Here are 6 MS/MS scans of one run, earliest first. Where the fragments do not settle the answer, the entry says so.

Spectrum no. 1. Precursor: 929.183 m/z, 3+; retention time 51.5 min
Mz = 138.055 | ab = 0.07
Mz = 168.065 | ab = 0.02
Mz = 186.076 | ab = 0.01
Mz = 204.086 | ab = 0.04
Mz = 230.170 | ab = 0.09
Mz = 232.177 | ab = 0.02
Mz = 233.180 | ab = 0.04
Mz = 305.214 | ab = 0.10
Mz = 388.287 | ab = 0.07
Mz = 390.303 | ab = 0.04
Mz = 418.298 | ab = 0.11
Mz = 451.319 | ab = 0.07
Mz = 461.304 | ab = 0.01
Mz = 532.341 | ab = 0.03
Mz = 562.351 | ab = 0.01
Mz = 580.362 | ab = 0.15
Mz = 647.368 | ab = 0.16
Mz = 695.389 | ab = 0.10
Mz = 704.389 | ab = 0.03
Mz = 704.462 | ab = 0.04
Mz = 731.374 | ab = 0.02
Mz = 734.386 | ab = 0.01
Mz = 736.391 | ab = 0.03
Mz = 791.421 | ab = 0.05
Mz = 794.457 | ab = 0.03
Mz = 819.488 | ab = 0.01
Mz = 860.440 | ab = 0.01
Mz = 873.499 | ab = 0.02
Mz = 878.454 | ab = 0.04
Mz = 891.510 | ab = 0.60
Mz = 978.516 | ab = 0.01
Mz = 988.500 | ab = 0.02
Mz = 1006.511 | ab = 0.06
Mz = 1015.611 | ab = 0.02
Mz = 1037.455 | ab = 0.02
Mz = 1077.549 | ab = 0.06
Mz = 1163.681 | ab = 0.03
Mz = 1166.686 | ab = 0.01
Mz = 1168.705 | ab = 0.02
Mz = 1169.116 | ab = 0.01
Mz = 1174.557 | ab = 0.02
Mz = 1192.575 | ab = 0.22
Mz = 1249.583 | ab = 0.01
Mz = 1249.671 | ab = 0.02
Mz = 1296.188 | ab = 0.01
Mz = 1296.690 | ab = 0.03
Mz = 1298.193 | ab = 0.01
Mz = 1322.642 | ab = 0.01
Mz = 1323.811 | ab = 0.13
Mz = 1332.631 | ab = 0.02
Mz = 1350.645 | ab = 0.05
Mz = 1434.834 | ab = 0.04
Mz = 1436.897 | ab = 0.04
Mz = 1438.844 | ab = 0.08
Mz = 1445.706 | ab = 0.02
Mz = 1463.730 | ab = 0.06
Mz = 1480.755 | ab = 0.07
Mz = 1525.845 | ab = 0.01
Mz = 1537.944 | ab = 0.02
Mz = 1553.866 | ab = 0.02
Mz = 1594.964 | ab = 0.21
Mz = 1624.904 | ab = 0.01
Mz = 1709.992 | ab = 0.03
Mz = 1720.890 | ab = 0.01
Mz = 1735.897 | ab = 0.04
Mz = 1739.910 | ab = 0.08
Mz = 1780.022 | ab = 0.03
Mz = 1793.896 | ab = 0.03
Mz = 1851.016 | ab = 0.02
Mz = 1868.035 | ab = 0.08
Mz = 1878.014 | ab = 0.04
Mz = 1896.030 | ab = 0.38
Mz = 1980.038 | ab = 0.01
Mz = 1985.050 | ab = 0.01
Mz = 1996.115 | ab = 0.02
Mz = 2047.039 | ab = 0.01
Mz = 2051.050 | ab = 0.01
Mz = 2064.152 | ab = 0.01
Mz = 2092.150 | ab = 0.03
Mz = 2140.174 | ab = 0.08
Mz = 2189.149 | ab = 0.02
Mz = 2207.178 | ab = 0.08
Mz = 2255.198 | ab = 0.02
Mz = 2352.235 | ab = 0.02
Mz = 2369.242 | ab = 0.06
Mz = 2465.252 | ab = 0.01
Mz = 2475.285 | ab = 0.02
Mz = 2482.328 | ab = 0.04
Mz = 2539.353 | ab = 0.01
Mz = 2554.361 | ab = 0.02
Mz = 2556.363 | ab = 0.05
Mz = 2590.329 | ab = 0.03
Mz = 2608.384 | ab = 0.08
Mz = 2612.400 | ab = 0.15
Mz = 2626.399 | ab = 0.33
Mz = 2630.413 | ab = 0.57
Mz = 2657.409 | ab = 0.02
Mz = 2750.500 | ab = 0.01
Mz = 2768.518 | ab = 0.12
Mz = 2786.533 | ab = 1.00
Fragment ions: {"y1 +K[TMTpro]": 451.319, "y2 +E": 580.362, "y3 +D": 695.389, "y4 +V": 794.457, "y5 +P": 891.510, "y6 +K[TMTpro]": 1323.811, "y7 +L": 1436.897, "y8 +T": 1537.944, "y9 +G": 1594.964, "y10 +D": 1709.992, "y13 +SQA": 1996.115, "y15 +GS": 2140.174, "b1 +[TMTpro]-I": 418.298, "b2 +N": 532.341, "y2-H2O": 562.351, "y5-H2O": 873.499, "b6-NH3": 860.440, "b7-NH3": 988.500, "b9-NH3": 1174.557, "b11-NH3": 1332.631, "b12-NH3": 1445.706, "b13-NH3": 1878.014, "b16-NH3": 2189.149, "a1": 390.303, "GTLK[TMTpro] internal": 704.462, "intact tag": 305.214}
Hits:
  [TMTpro]-INNGSSQADGTLK[TMTpro]PVDEK[TMTpro] - good
Intensity explained: 28% | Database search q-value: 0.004 | Taxon: Rattus norvegicus

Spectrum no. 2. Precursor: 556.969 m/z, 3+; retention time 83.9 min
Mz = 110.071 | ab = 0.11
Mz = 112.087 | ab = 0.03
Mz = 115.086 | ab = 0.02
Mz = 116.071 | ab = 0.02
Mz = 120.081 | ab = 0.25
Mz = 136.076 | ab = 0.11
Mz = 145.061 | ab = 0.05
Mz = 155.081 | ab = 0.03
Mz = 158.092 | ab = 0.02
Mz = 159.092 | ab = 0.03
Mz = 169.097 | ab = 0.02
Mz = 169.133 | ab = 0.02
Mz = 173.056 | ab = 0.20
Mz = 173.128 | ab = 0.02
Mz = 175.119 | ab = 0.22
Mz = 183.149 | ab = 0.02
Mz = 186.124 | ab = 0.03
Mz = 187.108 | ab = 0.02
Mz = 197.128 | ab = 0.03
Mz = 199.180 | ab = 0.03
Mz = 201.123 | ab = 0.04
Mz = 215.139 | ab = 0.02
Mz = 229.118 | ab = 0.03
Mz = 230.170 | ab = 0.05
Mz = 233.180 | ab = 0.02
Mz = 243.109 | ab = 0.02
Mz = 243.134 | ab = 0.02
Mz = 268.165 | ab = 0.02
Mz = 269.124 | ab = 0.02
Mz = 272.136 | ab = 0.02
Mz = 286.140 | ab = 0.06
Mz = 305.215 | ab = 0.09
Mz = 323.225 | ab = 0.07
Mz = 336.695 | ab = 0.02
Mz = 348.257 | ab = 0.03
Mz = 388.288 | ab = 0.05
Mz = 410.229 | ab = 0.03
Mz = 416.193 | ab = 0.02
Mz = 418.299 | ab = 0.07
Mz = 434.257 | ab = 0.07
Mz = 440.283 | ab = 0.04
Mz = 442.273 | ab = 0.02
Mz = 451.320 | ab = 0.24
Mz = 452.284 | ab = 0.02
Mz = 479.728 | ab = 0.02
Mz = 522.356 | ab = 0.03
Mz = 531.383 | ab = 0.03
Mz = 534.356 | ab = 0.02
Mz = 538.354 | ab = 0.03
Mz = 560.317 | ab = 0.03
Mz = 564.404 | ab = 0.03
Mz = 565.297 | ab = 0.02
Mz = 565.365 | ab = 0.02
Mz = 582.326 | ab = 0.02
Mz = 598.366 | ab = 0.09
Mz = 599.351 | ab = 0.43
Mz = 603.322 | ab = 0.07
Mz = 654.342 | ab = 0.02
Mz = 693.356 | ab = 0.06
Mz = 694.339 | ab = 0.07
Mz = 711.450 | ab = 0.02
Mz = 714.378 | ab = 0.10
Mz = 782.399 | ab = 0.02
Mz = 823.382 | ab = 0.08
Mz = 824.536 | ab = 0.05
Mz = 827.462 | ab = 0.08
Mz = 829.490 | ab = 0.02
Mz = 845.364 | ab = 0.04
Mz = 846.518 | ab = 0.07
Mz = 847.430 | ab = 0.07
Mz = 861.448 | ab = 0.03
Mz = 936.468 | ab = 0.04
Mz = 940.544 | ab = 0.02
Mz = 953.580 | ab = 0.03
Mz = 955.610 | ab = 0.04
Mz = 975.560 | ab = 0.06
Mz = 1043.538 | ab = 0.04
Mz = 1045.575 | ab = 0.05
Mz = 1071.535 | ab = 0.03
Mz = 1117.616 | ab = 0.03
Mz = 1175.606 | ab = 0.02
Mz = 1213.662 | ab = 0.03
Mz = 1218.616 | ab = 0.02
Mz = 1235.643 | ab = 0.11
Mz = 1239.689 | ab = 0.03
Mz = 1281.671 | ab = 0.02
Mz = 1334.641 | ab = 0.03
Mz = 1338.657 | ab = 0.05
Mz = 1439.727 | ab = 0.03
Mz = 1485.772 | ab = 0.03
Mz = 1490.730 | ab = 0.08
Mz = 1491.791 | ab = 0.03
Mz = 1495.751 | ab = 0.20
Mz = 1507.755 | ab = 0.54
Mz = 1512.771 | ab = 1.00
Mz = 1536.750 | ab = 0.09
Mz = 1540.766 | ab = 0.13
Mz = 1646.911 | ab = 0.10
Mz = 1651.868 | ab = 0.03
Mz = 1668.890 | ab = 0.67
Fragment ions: {"y1 +R": 175.119, "y5": 598.366, "y6 +I": 711.450, "y7 +L": 824.536, "y8 +E[Cation:Na]": 975.560, "y10 +ME": 1235.643, "b1 +[TMTpro]-E": 434.257, "b2 +M": 565.297, "b3 +E": 694.339, "b4 +E[Cation:Na]": 845.364, "b6 +LI": 1071.535, "b8 +PL": 1281.671, "y1-NH3": 158.092, "y2-NH3": 272.136, "y10-NH3": 1218.616, "a6": 1043.538, "precursor": 1668.890, "Imm-R-NH3": 112.087, "intact tag": 305.215}
Hits:
  [TMTpro]-EMEELIPLVNR + a sodium ion in place of a proton (+21.982 Da) (site open) - tentative

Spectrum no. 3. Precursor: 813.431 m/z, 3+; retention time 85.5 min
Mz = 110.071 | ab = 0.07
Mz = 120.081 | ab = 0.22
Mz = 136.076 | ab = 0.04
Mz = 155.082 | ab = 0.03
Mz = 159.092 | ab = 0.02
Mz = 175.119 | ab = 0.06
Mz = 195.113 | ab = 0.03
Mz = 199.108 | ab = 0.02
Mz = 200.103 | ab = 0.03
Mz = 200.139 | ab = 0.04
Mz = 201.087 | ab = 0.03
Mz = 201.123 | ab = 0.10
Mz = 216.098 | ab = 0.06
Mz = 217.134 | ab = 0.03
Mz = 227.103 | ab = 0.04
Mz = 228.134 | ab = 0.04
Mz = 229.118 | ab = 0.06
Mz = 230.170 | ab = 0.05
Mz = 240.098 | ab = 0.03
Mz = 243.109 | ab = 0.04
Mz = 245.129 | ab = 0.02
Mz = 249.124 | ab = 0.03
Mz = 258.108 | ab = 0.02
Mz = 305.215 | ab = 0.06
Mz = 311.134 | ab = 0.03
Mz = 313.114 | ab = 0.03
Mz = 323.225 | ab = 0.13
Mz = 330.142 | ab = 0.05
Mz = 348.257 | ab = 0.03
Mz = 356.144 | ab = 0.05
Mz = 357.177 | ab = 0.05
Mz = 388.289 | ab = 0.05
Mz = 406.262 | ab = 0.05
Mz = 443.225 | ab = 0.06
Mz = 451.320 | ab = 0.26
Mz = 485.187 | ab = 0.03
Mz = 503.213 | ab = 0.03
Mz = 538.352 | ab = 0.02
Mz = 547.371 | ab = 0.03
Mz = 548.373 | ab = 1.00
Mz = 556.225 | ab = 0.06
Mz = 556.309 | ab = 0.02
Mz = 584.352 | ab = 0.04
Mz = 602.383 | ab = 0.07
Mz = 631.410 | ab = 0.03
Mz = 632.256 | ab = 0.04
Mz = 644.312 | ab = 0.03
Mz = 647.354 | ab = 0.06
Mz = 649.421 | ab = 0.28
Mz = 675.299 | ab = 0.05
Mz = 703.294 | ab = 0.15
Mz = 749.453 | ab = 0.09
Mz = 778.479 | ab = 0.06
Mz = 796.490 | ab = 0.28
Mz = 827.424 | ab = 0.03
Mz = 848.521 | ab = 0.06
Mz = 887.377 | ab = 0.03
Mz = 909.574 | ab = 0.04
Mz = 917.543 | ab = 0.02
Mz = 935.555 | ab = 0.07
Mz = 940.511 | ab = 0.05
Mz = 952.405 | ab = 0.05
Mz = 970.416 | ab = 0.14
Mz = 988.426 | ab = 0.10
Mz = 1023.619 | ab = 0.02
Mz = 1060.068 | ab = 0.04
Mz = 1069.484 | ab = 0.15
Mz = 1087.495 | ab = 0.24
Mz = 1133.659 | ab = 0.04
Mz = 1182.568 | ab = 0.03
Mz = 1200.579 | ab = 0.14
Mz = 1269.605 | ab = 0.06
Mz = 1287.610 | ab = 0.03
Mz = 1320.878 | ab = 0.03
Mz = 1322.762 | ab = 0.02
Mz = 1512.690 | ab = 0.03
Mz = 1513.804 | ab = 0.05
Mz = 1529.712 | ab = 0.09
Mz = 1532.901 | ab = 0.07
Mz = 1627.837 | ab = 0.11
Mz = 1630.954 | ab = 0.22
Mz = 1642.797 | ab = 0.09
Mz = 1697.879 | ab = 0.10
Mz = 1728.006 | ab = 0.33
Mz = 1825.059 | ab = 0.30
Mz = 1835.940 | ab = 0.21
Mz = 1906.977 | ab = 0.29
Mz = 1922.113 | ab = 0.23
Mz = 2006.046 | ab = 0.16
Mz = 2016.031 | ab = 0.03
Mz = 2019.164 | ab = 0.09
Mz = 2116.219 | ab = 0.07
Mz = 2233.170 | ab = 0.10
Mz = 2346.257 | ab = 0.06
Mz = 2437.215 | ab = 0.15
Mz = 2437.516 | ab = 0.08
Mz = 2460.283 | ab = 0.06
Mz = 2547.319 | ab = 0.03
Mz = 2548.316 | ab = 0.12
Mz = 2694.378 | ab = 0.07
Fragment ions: {"y1 +K[TMTpro]": 451.320, "y2 +P": 548.373, "y3 +T": 649.421, "y4 +F": 796.490, "y5 +L": 909.574, "y6 +N": 1023.619, "b2 +FP": 245.129, "b4 +EE": 503.213, "b5 +E": 632.256, "b6 +A": 703.294, "b8 +PS": 887.377, "b9 +T": 988.426, "b10 +V": 1087.495, "b11 +L": 1200.579, "b12 +S": 1287.610, "b14 +QN": 1529.712, "b15 +L": 1642.797, "y3-H2O": 631.410, "y4-H2O": 778.479, "y7-H2O": 1133.659, "b9-H2O": 970.416, "b10-H2O": 1069.484, "b11-H2O": 1182.568, "b12-H2O": 1269.605, "b14-NH3": 1512.690, "a2": 217.134, "a6": 675.299, "TP internal": 199.108, "NL-CO internal": 200.139, "EA internal": 201.087, "TV internal": 201.123, "SQ internal": 216.098, "PE internal": 227.103, "NL internal": 228.134, "QN internal": 243.109, "FT internal": 249.124, "SQN internal": 330.142, "PEE internal": 356.144, "APST internal": 357.177, "LSQN internal": 443.225, "PEEE internal": 485.187, "PEEEA internal": 556.225, "Imm-F": 120.081, "intact tag": 305.215}
Hits:
  FPEEEAPSTVLSQNLFTPK[TMTpro] - firm
Intensity explained: 50% | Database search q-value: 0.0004 | Taxon: Rattus norvegicus

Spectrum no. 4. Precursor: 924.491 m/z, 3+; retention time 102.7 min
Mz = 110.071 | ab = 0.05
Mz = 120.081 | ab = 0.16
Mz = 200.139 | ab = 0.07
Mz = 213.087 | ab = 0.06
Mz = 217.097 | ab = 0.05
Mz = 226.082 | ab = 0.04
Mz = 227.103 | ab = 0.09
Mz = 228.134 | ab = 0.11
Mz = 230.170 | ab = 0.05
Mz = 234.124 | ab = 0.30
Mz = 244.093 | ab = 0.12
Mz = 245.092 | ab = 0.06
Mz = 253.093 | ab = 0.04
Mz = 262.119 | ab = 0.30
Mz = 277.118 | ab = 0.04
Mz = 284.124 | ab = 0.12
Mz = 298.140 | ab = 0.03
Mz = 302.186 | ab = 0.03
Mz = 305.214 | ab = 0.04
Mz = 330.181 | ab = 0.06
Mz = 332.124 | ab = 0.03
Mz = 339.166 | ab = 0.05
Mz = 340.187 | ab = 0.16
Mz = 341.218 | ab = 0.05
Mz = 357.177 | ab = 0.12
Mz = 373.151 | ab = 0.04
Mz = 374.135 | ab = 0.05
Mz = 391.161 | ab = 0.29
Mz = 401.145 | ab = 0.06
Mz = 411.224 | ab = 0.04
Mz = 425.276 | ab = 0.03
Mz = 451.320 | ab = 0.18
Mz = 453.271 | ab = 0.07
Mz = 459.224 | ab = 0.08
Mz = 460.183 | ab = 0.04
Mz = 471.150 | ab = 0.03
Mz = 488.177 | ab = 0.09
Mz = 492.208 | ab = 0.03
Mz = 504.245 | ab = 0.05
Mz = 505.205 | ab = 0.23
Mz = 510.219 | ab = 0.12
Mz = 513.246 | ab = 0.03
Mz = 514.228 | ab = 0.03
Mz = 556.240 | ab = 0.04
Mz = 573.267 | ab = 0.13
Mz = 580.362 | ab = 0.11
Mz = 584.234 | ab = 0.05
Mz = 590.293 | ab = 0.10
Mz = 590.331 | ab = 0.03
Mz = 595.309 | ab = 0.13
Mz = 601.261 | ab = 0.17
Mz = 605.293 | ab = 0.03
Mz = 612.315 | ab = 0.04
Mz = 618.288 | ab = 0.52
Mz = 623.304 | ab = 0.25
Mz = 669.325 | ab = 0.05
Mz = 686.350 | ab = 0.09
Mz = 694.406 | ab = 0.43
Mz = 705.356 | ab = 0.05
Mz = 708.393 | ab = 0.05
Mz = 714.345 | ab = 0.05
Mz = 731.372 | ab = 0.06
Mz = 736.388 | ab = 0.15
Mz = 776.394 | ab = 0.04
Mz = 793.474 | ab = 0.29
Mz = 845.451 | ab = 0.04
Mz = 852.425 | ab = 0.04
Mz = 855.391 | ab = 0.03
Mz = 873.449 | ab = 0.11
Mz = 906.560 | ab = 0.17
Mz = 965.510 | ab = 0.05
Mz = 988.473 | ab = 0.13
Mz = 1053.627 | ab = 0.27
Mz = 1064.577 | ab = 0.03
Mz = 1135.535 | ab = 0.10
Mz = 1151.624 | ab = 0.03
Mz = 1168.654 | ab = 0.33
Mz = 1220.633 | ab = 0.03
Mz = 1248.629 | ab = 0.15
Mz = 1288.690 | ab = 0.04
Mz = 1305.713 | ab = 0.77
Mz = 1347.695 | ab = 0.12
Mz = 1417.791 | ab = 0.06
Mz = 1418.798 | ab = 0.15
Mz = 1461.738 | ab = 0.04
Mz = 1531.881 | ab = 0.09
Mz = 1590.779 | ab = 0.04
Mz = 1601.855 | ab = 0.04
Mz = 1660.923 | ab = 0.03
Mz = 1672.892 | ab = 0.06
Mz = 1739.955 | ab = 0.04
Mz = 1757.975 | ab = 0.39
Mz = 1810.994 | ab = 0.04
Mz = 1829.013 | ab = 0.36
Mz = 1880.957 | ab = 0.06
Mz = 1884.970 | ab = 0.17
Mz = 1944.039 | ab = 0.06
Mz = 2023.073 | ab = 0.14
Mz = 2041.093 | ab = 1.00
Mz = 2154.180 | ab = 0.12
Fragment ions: {"y1 +K[TMTpro]": 451.320, "y2 +E": 580.362, "y3 +N": 694.406, "y4 +V": 793.474, "y5 +L": 906.560, "y6 +F": 1053.627, "y7 +D": 1168.654, "y8 +H": 1305.713, "y9 +I": 1418.798, "y10 +L": 1531.881, "y11 +E": 1660.923, "y12 +P": 1757.975, "y13 +A": 1829.013, "y14 +D": 1944.039, "y15 +P": 2041.093, "y16 +I": 2154.180, "b2 +NF": 262.119, "b3 +E": 391.161, "b4 +N": 505.205, "b5 +L": 618.288, "b6 +I": 731.372, "y7-NH3": 1151.624, "y8-NH3": 1288.690, "y12-H2O": 1739.955, "y13-H2O": 1810.994, "y15-H2O": 2023.073, "b2-NH3": 245.092, "b3-H2O": 373.151, "b3-NH3": 374.135, "b4-NH3": 488.177, "b5-NH3": 601.261, "b6-NH3": 714.345, "a2": 234.124, "a5": 590.293, "NL-CO internal": 200.139, "PD internal": 213.087, "EN-H2O internal": 226.082, "PE internal": 227.103, "NL internal": 228.134, "EN internal": 244.093, "HD internal": 253.093, "FE internal": 277.118, "PDA internal": 284.124, "APE internal": 298.140, "ENL-H2O internal": 339.166, "PEL internal": 340.187, "NLI internal": 341.218, "ENL internal": 357.177, "APEL internal": 411.224, "PELI internal": 453.271, "FENL internal": 504.245, "PDAPE internal": 510.219, "IHDF internal": 513.246, "PELIH internal": 590.331, "PDAPEL internal": 623.304, "PELIHD internal": 705.356, "Imm-H": 110.071, "Imm-F": 120.081, "intact tag": 305.214}
Hits:
  NFENLIPDAPELIHDFLVNEK[TMTpro] - firm
Intensity explained: 78% | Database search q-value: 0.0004 | Taxon: Rattus norvegicus

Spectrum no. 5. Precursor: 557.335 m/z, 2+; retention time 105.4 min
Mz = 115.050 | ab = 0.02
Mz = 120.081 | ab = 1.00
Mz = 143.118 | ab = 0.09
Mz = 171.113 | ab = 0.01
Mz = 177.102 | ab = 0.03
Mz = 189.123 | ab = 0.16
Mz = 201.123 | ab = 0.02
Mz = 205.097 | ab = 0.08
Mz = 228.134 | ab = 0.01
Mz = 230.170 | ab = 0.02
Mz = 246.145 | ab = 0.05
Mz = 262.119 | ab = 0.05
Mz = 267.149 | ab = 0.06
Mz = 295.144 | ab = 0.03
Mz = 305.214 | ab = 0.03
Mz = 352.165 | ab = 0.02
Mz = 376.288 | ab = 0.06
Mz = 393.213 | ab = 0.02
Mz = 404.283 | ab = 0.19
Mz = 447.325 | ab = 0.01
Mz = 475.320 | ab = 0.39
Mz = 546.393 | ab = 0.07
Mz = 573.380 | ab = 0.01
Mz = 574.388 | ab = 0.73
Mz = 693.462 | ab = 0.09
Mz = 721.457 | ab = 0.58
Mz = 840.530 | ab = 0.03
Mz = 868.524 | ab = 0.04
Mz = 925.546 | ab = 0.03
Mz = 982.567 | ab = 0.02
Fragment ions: {"y2 +GL": 189.123, "y3 +G": 246.145, "y4 +F": 393.213, "b1 +[TMTpro]-V": 404.283, "b2 +A": 475.320, "b3 +V": 574.388, "b4 +F": 721.457, "b5 +F": 868.524, "b6 +G": 925.546, "b7 +G": 982.567, "y2-H2O": 171.113, "y3-H2O": 228.134, "a1": 376.288, "a2": 447.325, "a3": 546.393, "a4": 693.462, "a5": 840.530, "GG internal": 115.050, "FG-CO internal": 177.102, "FG internal": 205.097, "FGG internal": 262.119, "FF-CO internal": 267.149, "FF internal": 295.144, "FFG internal": 352.165, "Imm-F": 120.081, "intact tag": 305.214}
Hits:
  [TMTpro]-VAVFFGGL - firm
Intensity explained: 97% | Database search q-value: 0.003 | Taxon: Rattus norvegicus

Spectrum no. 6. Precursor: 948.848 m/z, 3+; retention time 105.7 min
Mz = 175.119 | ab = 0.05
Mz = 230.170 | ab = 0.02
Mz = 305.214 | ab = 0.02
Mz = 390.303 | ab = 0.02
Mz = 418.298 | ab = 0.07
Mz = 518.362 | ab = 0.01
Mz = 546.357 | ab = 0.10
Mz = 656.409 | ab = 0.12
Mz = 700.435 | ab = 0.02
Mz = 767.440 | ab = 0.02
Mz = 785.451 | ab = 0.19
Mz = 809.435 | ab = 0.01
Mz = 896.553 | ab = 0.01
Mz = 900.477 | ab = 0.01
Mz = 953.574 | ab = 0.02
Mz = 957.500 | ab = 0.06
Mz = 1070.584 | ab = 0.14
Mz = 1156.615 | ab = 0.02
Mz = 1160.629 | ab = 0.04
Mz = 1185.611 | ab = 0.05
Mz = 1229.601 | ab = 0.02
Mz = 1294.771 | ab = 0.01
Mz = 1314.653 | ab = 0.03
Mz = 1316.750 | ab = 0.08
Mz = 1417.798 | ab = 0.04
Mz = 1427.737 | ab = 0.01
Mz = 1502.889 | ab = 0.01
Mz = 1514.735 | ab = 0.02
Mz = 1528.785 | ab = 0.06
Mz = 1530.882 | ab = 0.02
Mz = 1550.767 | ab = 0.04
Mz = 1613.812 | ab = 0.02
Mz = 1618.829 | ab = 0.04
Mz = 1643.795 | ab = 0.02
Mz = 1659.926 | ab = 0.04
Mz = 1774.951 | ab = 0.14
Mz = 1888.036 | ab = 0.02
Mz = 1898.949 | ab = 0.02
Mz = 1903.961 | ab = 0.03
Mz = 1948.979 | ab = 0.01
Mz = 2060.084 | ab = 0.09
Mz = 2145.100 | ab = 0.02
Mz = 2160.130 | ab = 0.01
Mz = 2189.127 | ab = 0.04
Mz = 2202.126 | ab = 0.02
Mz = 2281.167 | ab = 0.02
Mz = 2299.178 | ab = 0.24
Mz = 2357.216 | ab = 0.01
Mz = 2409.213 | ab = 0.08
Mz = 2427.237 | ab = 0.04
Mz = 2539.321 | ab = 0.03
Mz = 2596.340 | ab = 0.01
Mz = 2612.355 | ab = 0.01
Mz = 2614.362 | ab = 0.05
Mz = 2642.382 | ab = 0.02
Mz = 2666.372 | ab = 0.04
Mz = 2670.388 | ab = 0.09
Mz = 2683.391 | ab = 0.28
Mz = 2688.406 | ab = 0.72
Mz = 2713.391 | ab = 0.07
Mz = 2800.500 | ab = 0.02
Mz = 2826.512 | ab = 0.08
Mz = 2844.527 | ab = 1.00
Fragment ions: {"y1 +R": 175.119, "y6": 656.409, "y7 +E": 785.451, "y8 +D": 900.477, "y9 +G": 957.500, "y10 +L": 1070.584, "y11 +D": 1185.611, "y12 +E": 1314.653, "y13 +I": 1427.737, "y14 +T": 1528.785, "y18": 1948.979, "y20 +PV": 2145.100, "y21 +G": 2202.126, "y22 +P": 2299.178, "y23 +Q": 2427.237, "b1 +[TMTpro]-L": 418.298, "b2 +Q": 546.357, "b4 +PG": 700.435, "b6 +PV": 896.553, "b7 +G": 953.574, "b10 +LLD[Cation:Na]": 1316.750, "b11 +T": 1417.798, "b12 +I": 1530.882, "b13 +E": 1659.926, "b14 +D": 1774.951, "b15 +L": 1888.036, "b17 +GD": 2060.084, "b18 +E": 2189.127, "b20 +PA": 2357.216, "y7-H2O": 767.440, "y22-H2O": 2281.167, "y23-H2O": 2409.213, "b22-H2O": 2539.321, "a1": 390.303, "a2": 518.362, "a12": 1502.889, "precursor": 2844.527, "intact tag": 305.214}
Hits:
  [TMTpro]-LQPGPVGLLDTIEDLGDEPALSLR plus a sodium ion in place of a proton (+21.982 Da), site not determined - good

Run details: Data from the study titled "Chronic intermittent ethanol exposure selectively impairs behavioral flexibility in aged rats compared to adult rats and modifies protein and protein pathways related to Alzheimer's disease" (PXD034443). Material from Rattus norvegicus was analysed. The sample: material: hippocampus; time: young adult (8 weeks old at start); tmt mix: ethanol gavage and water gavage rats; fraction: 22. Peptides were produced with trypsin as the protease. Which instrument? Q Exactive HF.